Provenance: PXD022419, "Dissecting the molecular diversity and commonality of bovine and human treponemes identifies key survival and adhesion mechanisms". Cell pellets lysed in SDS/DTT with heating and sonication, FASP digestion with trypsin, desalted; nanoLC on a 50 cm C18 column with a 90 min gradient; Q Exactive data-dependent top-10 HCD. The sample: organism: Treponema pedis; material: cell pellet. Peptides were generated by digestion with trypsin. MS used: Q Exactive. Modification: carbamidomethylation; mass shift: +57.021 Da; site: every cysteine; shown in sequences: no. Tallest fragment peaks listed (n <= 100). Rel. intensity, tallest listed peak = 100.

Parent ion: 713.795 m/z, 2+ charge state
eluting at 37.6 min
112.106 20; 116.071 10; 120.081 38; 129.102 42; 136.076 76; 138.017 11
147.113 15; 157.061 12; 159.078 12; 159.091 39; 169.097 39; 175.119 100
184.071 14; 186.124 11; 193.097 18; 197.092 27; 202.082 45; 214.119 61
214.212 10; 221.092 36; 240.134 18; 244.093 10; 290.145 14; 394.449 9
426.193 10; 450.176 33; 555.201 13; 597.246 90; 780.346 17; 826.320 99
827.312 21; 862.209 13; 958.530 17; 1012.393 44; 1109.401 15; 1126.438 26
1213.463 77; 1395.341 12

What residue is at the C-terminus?
Arginine, symbol R.

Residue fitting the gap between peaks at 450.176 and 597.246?
A difference of 147.070 is observed; it matches phenylalanine (F), residue mass 147.068.

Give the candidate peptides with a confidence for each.
  VNSNWNDFCDR | high, 99%

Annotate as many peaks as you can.
  175.119 y1
  826.320 y6
  597.246 y4
  1213.463 y9
  214.119 b2
  202.082 internal-NS
  1012.393 y7
  159.091 imm(W)
  120.081 imm(F)
  450.176 y3
  197.092 b2-NH3
  1126.438 y8
  1109.401 y8-NH3
  290.145 y2
  184.071 internal-NS-H2O
  555.201 y8-NH3++
  186.124 a2